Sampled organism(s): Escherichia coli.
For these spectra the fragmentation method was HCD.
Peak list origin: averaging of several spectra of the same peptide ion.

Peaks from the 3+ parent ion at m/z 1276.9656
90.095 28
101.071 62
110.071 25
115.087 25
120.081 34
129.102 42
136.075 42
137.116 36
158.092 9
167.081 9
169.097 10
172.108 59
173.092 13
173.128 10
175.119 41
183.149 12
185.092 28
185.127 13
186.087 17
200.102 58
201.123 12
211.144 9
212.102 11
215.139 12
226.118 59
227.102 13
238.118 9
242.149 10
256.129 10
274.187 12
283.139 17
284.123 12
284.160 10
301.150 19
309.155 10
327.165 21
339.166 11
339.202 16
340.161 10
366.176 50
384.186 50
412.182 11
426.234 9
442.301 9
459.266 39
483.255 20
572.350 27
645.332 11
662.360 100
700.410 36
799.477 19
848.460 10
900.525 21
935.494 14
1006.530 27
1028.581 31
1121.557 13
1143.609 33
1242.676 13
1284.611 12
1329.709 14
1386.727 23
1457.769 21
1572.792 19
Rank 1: AATTVN[Deamidated]GGTVHFKGEVVN[Deamidated]AAC[Carbamidomethyl]AVDAGSVDQTVQLGQVR
Probability: 0.90
Competing matches: -
Modified residues: deamidation on N6, deamidation on N18 and carbamidomethylation on C21
Explained intensity: 40%
Bond coverage: 14 of 37
Protein: Type-1 fimbrial protein, A chain (fimA, P04128)
Position in protein: 24-61
Taxon: Escherichia coli
Order not shown by the fragments: A1-V23, G35-Q36
What each peak is:
- 101.071: Imm-Q
- 110.071: Imm-H
- 115.087: a2
- 120.081: Imm-F
- 158.092: y1-NH3
- 175.119: y1
- 226.118: b3-H2O
- 274.187: y2
- 327.165: b4-H2O
- 426.234: b5-H2O
- 459.266: y4
- 572.350: y5
- 700.410: y6
- 799.477: y7
- 900.525: y8
- 1028.581: y9
- 1143.609: y10
- 1242.676: y11
- 1329.709: y12
- 1386.727: y13
- 1457.769: y14
- 1572.792: y15